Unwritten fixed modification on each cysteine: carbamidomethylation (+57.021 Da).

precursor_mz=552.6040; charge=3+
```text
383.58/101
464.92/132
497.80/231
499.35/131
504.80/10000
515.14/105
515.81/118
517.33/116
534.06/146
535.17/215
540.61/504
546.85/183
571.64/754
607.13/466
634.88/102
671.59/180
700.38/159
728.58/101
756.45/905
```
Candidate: none found
Precursor neutral mass: 1654.790 Da

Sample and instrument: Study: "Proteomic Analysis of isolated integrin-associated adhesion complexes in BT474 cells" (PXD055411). Sample origin: Homo sapiens. The sample: strain: BT474; material: isolated integrin-associated adhesion complexes. Recorded on LTQ FT. Fragment m/z values are accurate only to about 0.5.